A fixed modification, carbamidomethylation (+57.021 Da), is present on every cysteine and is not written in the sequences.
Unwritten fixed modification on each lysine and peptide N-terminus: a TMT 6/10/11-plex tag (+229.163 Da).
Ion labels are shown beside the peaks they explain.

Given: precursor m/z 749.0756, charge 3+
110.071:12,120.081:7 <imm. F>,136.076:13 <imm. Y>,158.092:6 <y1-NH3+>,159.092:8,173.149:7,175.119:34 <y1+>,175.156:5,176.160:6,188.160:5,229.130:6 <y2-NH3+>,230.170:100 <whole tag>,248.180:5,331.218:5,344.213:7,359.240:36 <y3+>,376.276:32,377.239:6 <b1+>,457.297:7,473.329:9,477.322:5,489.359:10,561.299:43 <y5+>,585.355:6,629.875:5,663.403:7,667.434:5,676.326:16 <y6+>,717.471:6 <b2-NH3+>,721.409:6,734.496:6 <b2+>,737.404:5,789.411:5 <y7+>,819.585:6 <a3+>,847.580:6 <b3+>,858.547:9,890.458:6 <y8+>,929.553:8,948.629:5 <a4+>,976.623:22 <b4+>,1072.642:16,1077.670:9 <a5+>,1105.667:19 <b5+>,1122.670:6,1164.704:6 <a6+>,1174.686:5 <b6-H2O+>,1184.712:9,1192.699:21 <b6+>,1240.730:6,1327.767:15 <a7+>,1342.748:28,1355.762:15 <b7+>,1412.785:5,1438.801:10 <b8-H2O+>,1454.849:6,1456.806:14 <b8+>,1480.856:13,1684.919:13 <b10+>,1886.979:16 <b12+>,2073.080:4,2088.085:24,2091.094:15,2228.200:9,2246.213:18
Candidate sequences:
- FKLEESYTLN(+0.98)SDLAR (confidence 99%)
Modifications: deamidation on N10; Monoisotopic mass: 2244.2044 Da; Precursor mass error: +0.3 ppm; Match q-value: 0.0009; From protein: Leukocyte elastase inhibitor (SERPINB1, P30740); Residues: 276-290; Taxon: Homo sapiens

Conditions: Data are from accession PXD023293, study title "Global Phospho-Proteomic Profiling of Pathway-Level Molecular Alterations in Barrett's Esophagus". Species sampled: Homo sapiens. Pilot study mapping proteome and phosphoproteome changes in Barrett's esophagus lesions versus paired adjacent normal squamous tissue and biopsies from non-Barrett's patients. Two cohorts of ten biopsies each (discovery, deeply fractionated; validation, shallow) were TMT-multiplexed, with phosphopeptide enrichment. The sample: material: esophageal biopsy; multiplexed: Barrett's esophagus, paired adjacent normal and non-Barrett's control biopsies. Digestion of the proteins employed trypsin. Instrument | Q Exactive HF-X. The peak lists were processed by MaxQuant, which moves fragments of known charge to their 1+ m/z.